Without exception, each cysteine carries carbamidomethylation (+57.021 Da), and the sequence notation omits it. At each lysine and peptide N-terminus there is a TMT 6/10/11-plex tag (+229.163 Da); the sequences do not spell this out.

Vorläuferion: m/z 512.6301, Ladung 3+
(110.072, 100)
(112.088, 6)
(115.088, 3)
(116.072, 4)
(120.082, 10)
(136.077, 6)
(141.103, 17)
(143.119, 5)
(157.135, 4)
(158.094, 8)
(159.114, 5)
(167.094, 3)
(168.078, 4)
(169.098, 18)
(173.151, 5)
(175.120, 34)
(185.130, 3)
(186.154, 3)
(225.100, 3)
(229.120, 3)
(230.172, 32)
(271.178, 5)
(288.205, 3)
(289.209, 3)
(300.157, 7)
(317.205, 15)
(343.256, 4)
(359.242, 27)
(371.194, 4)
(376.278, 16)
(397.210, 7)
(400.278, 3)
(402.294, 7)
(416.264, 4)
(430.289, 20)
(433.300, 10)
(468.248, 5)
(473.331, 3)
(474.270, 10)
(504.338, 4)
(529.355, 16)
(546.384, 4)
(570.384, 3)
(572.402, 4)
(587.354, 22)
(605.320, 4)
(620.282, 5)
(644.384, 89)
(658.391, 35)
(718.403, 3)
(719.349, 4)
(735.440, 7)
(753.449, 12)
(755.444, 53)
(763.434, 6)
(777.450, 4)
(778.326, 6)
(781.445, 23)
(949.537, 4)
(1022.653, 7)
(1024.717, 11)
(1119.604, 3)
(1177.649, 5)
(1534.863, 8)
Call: SIVDHPALDAIR
Match confidence: 99%
Modifications: only the fixed ones | Chemical formula: C65[13C]4H115N18[15N]O20 | Precursor mass error: +0.9 ppm | Share of listed intensity explained: 78% | Cleavages seen: 11 of 11 | From protein: ABC transporter substrate-binding protein (H16_A1399, Q0KBT6) | Position in protein: 37-48 | Protein's organism: Cupriavidus necator | Measured neutral mass: 1534.868 Da
Ions assigned:
y1 175.120
y2 288.205
y3 359.242
y4 474.270
y5 587.354
y6 658.391
y7 755.444
b1 317.205
b2 430.289
b3 529.355
b4 644.384
b5 781.445
b7 949.537
b9 1177.649
y1-NH3 158.094
y2-NH3 271.178
b5-H2O 763.434
a1 289.209
a2 402.294
a5 753.449
internal-PA-CO 141.103
internal-AL-CO 157.135
internal-PA 169.098
internal-AL 185.130
internal-LD 229.120
internal-ALD 300.157
internal-ALDA 371.194
internal-PALD 397.210
internal-PALDA 468.248
imm H 110.072
imm R-NH3 112.088
tag ion 230.172

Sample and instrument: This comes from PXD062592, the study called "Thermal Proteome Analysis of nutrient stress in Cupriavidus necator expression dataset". Sample origin: Cupriavidus necator H16. Sample conditions: strain: H16; material: cells. Digestion enzyme: trypsin. The peptides were measured on Q Exactive. The software merged each recognised isotope cluster into one peak at charge 1.